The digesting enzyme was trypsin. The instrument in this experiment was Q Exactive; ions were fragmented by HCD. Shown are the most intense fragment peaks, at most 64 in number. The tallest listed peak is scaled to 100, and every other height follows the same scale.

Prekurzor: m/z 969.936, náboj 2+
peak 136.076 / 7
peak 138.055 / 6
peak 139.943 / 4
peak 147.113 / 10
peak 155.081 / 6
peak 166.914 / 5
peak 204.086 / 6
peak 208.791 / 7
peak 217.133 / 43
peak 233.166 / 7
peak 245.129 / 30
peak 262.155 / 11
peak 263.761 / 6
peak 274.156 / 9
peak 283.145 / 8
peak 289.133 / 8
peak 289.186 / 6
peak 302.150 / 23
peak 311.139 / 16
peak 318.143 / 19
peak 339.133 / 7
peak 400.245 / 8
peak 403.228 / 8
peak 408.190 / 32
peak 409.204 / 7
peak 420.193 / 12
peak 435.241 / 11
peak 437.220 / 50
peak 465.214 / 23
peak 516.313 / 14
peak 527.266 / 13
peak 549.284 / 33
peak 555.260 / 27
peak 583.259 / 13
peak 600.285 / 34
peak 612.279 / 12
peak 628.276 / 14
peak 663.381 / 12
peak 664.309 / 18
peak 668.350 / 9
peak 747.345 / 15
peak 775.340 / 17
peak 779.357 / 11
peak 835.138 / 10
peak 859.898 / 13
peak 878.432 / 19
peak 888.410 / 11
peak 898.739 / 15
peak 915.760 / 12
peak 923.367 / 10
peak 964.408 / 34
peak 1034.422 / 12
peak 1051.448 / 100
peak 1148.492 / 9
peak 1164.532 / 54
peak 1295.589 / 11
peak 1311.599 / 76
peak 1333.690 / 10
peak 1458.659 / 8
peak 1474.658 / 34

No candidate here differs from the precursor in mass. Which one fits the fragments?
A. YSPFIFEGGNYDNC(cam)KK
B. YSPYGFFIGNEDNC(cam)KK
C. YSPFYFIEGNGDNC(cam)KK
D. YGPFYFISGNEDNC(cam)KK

It is D, YGPFYFISGNEDNC(cam)KK. Per candidate, the matched b and y ions number 5 for A, 6 for B, 5 for C and 15 for D.

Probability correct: 99%
Labelled peaks:
* 1051.448 = y9
* 1311.599 = y11
* 1164.532 = y10
* 437.220 = a4
* 217.133 = internal PF-CO
* 600.285 = a5
* 1474.658 = y12
* 964.408 = y8
* 549.284 = y4
* 408.190 = internal PFY
* 245.129 = internal PF
* 555.260 = internal PFYF
* 302.150 = internal GPF
* 465.214 = b4
* 318.143 = b3
* 664.309 = y5
* 775.340 = b6
* 311.139 = internal FY
* 747.345 = a6
* 628.276 = b5
* 859.898 = y14^2
* 1034.422 = y9-NH3
* 435.241 = y3
* 888.410 = y15^2
* 147.113 = y1
* 283.145 = internal FY-CO
* 289.133 = internal C(cam)K
* 136.076 = imm. Y
* 155.081 = internal GP